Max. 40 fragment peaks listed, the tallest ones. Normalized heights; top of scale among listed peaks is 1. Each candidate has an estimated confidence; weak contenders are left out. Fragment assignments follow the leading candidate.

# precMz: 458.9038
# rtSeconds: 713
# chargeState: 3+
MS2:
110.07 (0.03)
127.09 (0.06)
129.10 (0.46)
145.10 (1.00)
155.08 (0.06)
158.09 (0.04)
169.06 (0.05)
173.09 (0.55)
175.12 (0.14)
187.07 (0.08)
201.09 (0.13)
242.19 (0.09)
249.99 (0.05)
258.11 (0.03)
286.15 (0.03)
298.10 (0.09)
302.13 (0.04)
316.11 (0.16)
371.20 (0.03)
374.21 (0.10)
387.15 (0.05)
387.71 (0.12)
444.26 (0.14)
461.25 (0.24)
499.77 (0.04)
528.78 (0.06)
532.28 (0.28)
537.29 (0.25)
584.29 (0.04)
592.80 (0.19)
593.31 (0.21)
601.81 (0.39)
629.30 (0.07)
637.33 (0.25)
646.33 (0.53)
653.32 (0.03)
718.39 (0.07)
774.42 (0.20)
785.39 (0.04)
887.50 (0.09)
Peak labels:
145.10	a(2)
173.09	b(2)
646.33	y(6)
601.81	y(11)++
532.28	y(5)
537.29	y(10)++
637.33	y(12)++
461.25	y(4)
593.31	y(11)-H2O++ isotope
774.42	y(7)
592.80	y(11)-H2O++
316.11	internal-EGE
444.26	y(8)++
175.12	y(1)
201.09	internal-AE
387.71	y(7)++
374.21	y(3)
242.19	internal-LK
887.50	y(8)
298.10	internal-EGE-H2O
187.07	internal-EG
629.30	y(6)-NH3
155.08	b(2)-H2O
528.78	y(10)-NH3++
169.06	internal-EG-H2O
387.15	internal-AEGE
302.13	b(3)
499.77	y(9)-H2O++
158.09	y(1)-NH3
258.11	internal-AEG
286.15	y(2)-NH3
Peptide matches:
1. TAEGELKNASAQR (prob. 99%)
Modifications: none
Formula: C55H95N19O22
Precursor error: -0.2 ppm
Intensity explained: 88%
Backbone bonds with an ion: 10 of 12
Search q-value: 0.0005
Neutral mass: 1373.690 Da
Residues whose order the peaks leave open: G4-E5, A11-Q12

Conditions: Sample details: material: biological traces on historical clothing; extract: SDS-PAGE single band, trypsin digest. Peptides were generated by digestion with trypsin. Acquired on Orbitrap Astral.